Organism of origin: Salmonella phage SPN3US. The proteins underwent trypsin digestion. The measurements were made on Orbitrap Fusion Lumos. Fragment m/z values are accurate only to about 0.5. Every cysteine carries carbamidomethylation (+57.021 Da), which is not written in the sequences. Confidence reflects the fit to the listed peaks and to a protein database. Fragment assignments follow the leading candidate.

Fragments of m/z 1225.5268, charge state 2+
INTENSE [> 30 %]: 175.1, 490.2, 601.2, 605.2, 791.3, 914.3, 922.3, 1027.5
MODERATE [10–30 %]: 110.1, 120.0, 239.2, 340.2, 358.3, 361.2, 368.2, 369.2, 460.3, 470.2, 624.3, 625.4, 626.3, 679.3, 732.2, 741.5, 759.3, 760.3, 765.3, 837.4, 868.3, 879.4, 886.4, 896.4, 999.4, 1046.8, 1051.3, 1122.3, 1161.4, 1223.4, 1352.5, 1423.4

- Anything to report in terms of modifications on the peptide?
  Negative.

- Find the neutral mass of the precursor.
  M = (m/z − 1.00728) × 2 = 2449.039 Da.

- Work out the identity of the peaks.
    175.1 y1
  361.2 y3
  490.2 y4
  605.2 y5
  791.3 y7
  922.3 y8
  1051.3 y9
  1122.3 y10
  1223.4 y11
  1352.5 y12
  1423.4 y13
  837.4 y15(2+)
  1046.8 y19(2+)
  1161.4 y21(2+)
  358.3 b3
  914.3 b8
  1027.5 b9
  340.2 b3-18
  759.3 b7-18
  896.4 b8-18
  886.4 a8
  999.4 a9
  110.1 imm(H)
  120.0 imm(F)

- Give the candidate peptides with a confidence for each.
  EIDFGNTHLAETAEMGEDEADR, high, 99%

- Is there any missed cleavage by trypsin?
  None present.